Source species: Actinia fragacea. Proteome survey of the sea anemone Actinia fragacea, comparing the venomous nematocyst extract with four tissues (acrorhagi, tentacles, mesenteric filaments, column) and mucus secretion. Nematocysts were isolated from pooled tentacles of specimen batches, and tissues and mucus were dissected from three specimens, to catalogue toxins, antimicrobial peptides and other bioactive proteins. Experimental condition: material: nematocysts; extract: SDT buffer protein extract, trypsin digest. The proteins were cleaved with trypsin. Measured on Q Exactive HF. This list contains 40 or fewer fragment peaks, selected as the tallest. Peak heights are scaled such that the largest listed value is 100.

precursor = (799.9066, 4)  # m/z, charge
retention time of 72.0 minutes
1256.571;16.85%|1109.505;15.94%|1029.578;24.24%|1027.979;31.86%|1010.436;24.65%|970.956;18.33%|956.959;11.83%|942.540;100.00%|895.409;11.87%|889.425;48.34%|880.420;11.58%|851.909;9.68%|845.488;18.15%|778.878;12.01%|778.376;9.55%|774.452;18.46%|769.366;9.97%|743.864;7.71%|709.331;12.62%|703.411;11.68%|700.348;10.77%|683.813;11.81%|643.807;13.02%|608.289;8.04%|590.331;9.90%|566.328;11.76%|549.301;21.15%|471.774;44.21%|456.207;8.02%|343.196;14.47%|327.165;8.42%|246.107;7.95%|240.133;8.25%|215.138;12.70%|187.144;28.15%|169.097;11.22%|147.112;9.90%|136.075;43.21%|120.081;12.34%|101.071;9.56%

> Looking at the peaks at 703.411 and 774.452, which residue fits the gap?
A residue mass of 71.037, that of alanine (A), matches the observed gap of 71.041.

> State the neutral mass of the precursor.
3195.597 Da, found by subtracting 1.00728 from the m/z and multiplying the difference by 4.

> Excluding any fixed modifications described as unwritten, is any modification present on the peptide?
No modification to report.

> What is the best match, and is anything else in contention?
SGTVEPHELHQALSSFGYNLSPAALNVMVK, secure, 99%

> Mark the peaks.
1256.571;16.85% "?"|1109.505;15.94% "?"|1029.578;24.24% "y10"|1027.979;31.86% "b19++"|1010.436;24.65% "?"|970.956;18.33% "b18++"|956.959;11.83% "?"|942.540;100.00% "y9"|895.409;11.87% "?"|889.425;48.34% "b17++"|880.420;11.58% "b17-H2O++"|851.909;9.68% "b16-H2O++"|845.488;18.15% "y8"|778.878;12.01% "b15-H2O++ M+1"|778.376;9.55% "b15-H2O++"|774.452;18.46% "y7"|769.366;9.97% "?"|743.864;7.71% "b14++"|709.331;12.62% "?"|703.411;11.68% "y6"|700.348;10.77% "b13++"|683.813;11.81% "?"|643.807;13.02% "b12++"|608.289;8.04% "b11++"|590.331;9.90% "y5"|566.328;11.76% "PAALNV internal"|549.301;21.15% "?"|471.774;44.21% "y9++"|456.207;8.02% "b5-H2O"|343.196;14.47% "?"|327.165;8.42% "b4-H2O"|246.107;7.95% "b3"|240.133;8.25% "PAA internal"|215.138;12.70% "?"|187.144;28.15% "?"|169.097;11.22% "PA internal"|147.112;9.90% "y1"|136.075;43.21% "imm Y"|120.081;12.34% "imm F"|101.071;9.56% "imm Q"